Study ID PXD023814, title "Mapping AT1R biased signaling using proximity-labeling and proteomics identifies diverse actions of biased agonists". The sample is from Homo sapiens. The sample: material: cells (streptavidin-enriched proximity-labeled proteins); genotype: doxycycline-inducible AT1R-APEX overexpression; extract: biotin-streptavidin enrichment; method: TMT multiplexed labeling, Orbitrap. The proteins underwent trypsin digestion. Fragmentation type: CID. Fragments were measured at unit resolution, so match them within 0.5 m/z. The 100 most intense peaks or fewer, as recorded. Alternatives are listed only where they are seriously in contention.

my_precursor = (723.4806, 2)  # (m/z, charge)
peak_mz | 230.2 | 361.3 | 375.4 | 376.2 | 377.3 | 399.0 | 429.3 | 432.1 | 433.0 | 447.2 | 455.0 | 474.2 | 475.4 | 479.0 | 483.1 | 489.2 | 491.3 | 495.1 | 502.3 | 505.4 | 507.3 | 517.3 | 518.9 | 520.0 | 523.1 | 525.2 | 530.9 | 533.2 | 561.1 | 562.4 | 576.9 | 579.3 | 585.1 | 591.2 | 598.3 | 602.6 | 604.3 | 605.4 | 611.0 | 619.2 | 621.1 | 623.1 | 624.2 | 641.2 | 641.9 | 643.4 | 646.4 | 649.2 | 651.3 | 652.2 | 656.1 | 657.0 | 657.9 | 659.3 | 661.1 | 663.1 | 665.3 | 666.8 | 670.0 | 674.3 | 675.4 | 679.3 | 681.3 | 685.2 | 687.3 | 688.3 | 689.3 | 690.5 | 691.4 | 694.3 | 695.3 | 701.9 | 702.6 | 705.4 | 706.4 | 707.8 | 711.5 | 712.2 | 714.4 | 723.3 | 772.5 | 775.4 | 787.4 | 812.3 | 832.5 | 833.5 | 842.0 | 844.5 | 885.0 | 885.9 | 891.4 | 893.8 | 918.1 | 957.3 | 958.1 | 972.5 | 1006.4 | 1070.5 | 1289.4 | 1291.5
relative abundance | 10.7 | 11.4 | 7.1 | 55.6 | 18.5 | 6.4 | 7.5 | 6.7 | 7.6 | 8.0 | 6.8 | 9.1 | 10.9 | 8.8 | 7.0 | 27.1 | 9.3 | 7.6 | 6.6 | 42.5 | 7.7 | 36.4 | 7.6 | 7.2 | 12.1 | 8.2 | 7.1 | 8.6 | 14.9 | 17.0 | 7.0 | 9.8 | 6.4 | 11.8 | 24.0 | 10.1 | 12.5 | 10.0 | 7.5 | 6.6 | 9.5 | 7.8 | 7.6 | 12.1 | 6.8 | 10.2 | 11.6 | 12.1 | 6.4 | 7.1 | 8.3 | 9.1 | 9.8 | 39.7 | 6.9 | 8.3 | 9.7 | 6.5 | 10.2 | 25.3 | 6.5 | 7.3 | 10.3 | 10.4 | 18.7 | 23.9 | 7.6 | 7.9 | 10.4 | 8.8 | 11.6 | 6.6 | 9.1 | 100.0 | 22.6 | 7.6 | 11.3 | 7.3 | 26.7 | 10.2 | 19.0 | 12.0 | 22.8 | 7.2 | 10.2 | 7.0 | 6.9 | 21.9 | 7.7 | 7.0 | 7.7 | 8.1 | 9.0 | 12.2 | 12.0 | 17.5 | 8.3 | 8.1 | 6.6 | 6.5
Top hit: (tmt)-MLSLLGILK(tmt)
Assignment confidence: very high, 99%
Molecular formula: C62[13C]8H126N12[15N]2O15S
Matched intensity: 27%
Bond coverage: 8 of 8
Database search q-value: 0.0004
From protein: Intraflagellar transport protein 81 homolog (IFT81, Q8WYA0)
Location: 65-73
Neutral mass: 1444.947 Da
Stretches of unproven order: none
Matched peaks:
mz,ion
361.3,b1+
376.2,y1+
377.3,y1+ M+1
474.2,b2+
489.2,y2+
533.2,a3+
561.1,b3+
659.3,y4+
674.3,b4+
675.4,b4+ M+1
714.4,p-H2O++
772.5,y5+
787.4,b5+
844.5,b6+
957.3,b7+
972.5,y7+
1070.5,b8+